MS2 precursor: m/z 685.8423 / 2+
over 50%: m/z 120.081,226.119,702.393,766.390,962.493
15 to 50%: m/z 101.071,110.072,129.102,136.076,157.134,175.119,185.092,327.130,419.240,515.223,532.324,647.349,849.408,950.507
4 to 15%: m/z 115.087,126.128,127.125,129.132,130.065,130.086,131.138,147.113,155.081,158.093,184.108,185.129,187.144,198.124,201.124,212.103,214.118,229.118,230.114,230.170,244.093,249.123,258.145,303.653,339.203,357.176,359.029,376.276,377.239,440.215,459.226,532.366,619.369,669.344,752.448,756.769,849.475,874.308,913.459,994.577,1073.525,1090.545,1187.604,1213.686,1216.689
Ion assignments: 175.119 y1; 669.344 y5; 766.390 y6; 913.459 y7; 229.118 b2; 357.176 b3; 849.408 b7; 158.093 y1-NH3; 702.393 y6-CH4SO; 950.507 y8-CH4SO; 440.215 b4-H2O; 201.124 a2; 101.071 immonium Q; 120.081 immonium F
Peptide: LDQTFPFSLM[+15.9949]R
Confidence in the match: 99%
Chemical formula: C62H95N15O18S
Calculated mass: 1369.6700 Da
Explained intensity: 38%
Backbone bonds with an ion: 7 of 10
Protein match: Rhomboid domain-containing protein 2 (RHBDD2, Q6NTF9)
Protein positions: 214-224
Species: Homo sapiens
Measured neutral mass: 1369.670 Da
Residues whose order the peaks leave open: L1-D2, S8-M10
Another precursor seems to contribute: ALPQLSDDIPFR [z=2] - 185.129 b2; 419.240 y3; 532.324 y4; 647.349 y5; 962.493 y8; 1090.545 y9; 1187.604 y10

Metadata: The sample: material: SDS-PAGE gel band of immunoprecipitate; treatment: immunoprecipitation with monoclonal antibody; extract: antibody pull-down, in-gel digest. Protein cleavage by trypsin. The spectra were recorded with HCD fragmentation.